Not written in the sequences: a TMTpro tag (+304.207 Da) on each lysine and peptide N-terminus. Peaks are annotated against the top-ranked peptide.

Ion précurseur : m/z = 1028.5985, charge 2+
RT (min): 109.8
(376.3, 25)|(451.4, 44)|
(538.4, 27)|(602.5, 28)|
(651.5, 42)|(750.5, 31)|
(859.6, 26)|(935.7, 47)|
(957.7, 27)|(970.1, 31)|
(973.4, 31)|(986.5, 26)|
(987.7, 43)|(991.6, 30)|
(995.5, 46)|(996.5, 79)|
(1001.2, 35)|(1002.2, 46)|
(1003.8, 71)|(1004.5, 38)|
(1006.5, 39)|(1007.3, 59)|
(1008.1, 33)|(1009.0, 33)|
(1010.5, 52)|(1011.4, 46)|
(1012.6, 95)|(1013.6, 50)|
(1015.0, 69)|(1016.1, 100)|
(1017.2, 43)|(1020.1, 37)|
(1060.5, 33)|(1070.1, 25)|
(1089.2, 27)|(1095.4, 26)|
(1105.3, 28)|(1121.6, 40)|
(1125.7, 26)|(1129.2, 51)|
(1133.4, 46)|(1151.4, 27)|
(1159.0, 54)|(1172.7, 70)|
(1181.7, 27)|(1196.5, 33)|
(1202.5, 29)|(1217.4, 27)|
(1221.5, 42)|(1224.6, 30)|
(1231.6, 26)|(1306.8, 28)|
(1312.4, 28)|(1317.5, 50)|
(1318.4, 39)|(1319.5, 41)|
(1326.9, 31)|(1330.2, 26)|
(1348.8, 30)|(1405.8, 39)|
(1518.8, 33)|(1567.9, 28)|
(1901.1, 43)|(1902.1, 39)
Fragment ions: {"451.4": "y1+ +K", "538.4": "y2+ +S", "651.5": "y3+ +L", "750.5": "y4+ +V", "935.7": "y6+ +NA", "1326.9": "y9+ +EFD", "1567.9": "y11+ +LQ", "376.3": "b1+ +A", "602.5": "b3+ +LL", "859.6": "b5+ +QE", "1006.5": "b6+ +F", "1121.6": "b7+ +D", "1306.8": "b9+ +NA", "1405.8": "b10+ +V", "1518.8": "b11+ +L"}
Suggested sequence: ALLQEFDNAVLSK
Confidence: 99%
PTMs: only the fixed ones; Chemical formula: C81[13C]14H156N18[15N]4O27; Cleavages seen: 11 of 12; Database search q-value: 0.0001; Source protein: Kinesin-like protein KIF23 (KIF23, Q02241); Position in protein: 524-536; Observed mass: 2055.182 Da

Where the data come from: Species of origin: Homo sapiens. Sample details: strain: HEK293T; material: cultured cells; extract: AHA-labelled newly synthesized proteins, streptavidin enrichment. Proteins were cut into peptides with trypsin. Instrument: Orbitrap Fusion Lumos, CID. Low-resolution MS/MS; allow 0.5 m/z on fragment masses.